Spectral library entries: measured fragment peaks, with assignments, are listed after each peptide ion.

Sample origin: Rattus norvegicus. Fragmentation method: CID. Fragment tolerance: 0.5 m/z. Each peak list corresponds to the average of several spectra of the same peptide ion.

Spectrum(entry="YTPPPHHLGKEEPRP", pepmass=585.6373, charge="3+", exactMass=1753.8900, data=[(192.1, 1), (209.1, 1), (237.1, 1), (265.2, 2, "b(2)+"), (369.2, 10, "y(3)+"), (370.4, 1, "y(3)+ isotope"), (406.9, 1), (463.2, 2), (465.3, 1), (470.1, 1), (491.0, 1), (497.9, 100, "y(13)+++ or y(4)+"), (498.8, 1), (506.2, 1), (509.3, 1), (531.8, 2, "y(9)++"), (534.7, 5), (537.1, 1), (538.4, 3), (539.2, 1), (541.5, 3), (547.5, 4), (549.1, 1), (550.1, 3), (552.7, 1), (553.6, 2), (555.7, 3), (556.5, 2), (557.6, 2), (558.6, 1), (559.5, 2), (561.8, 4), (562.9, 2), (563.9, 3), (565.0, 4, "b(10)++"), (566.7, 2), (567.4, 4), (569.4, 3), (570.4, 2), (571.8, 3), (572.7, 4), (574.2, 12), (576.0, 6), (577.0, 3), (611.7, 1), (627.4, 3, "y(5)+"), (648.8, 2), (669.3, 1), (674.8, 1), (675.4, 1), (685.1, 17, "b(12)-H2O++"), (686.0, 2), (694.2, 4), (697.6, 16, "y(12)++"), (698.5, 5), (717.4, 1), (746.1, 35, "y(13)++"), (746.9, 7), (752.7, 2), (756.5, 2), (801.7, 11), (802.5, 2), (812.4, 2), (813.5, 1)])
Probability: 0.99

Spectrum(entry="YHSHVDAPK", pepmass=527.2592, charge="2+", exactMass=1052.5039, data=[(175.2, 2), (226.2, 3, "y(2)-H2O+"), (228.2, 3), (244.2, 5, "y(2)+"), (273.2, 3, "a(2)+"), (284.1, 8), (301.2, 40, "b(2)+"), (302.3, 3), (315.2, 19, "y(3)+"), (316.3, 2), (338.3, 2), (339.3, 3), (340.3, 5), (352.3, 5), (368.3, 3), (370.1, 15, "b(3)-H2O+"), (371.3, 2, "b(3)-H2O+ isotope"), (377.3, 2), (380.2, 2), (388.3, 4), (398.3, 2), (413.4, 3), (430.2, 4, "y(4)+"), (436.9, 6), (439.3, 2), (445.8, 13, "y(8)++"), (448.4, 2), (454.4, 2), (466.4, 2), (481.3, 2), (482.3, 2), (490.5, 2), (491.3, 2), (492.3, 7), (498.4, 3), (501.0, 6), (503.5, 4), (504.6, 2), (508.4, 13), (509.6, 49), (510.3, 18), (511.3, 2), (514.9, 6), (515.9, 3), (517.5, 17), (518.2, 100, "parent-H2O++"), (519.5, 9), (520.3, 2), (580.8, 2), (624.3, 3, "b(5)+"), (666.3, 22, "y(6)+"), (667.4, 4, "y(6)+ isotope"), (684.1, 2), (704.3, 2), (721.3, 4, "b(6)-H2O+"), (735.3, 4, "y(7)-H2O+"), (739.3, 26, "b(6)+"), (740.4, 6, "b(6)+ isotope"), (753.3, 58, "y(7)+"), (754.5, 12), (792.4, 3, "b(7)-H2O+"), (810.3, 9, "b(7)+"), (811.4, 2, "b(7)+ isotope"), (906.2, 2)])
Probability: 0.99